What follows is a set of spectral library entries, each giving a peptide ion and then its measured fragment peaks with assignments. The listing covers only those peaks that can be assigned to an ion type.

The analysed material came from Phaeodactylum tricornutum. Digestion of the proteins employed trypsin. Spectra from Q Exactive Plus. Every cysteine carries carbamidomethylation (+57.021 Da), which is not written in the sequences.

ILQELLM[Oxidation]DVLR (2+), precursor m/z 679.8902
101.07 66 imm Q
102.05 15 imm E
175.12 62 y1
199.18 100 a2
227.17 47 b2
242.15 25 LQ internal
258.11 20 QE internal
288.20 16 y2
355.23 18 b3
371.19 21 LQE internal
387.27 23 y3
484.28 15 b4
502.30 21 y4
557.80 55 y9-H2O²⁺
585.33 20 y5-CH4SO
649.33 41 y5
698.42 34 y6-CH4SO
762.42 37 y6
811.50 35 y7-CH4SO
875.50 29 y7
940.54 46 y8-CH4SO
1004.54 40 y8
1068.60 35 y9-CH4SO
1132.60 29 y9
Est. probability: 99%

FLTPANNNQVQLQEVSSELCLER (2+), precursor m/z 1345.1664
233.16 11 a2
261.16 16 b2
283.14 14 PAN internal
304.16 13 y2
417.24 16 y3
511.23 12 PANNN internal
577.28 29 y4
639.28 19 PANNNQ internal
690.35 30 y5
819.40 16 y6
906.43 27 y7
983.46 7 b9-NH3
993.46 93 y8
1092.53 47 y9
1156.05 14 y20-NH3²⁺
1164.57 34 y20²⁺
1221.57 60 y10
1331.62 6 y11-H2O
1332.61 14 y11-NH3
1349.63 70 y11
1462.71 67 y12
1572.76 18 y13-H2O
1573.77 26 y13-H2O isotope
1590.77 100 y13
1689.84 60 y14
1817.91 24 y15
1931.94 25 y16
2045.99 21 y17
2160.03 11 y18
2328.11 14 y20
Est. probability: 99%

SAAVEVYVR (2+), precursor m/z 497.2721
72.08 37 imm V
84.04 8 imm E-H2O
131.08 92 a2
136.08 12 imm Y
141.07 12 b2-H2O
143.12 36 AV-CO internal
159.08 100 b2
171.11 16 AV internal
175.12 29 y1
201.12 11 VE-CO internal
229.12 12 VE internal
230.11 59 b3
257.16 6 y2-NH3
274.19 7 y2
420.22 7 y3-NH3
437.25 17 y3
536.32 34 y4
647.35 7 y5-H2O
665.36 77 y5
764.43 31 y6
835.46 38 y7
Est. probability: 99%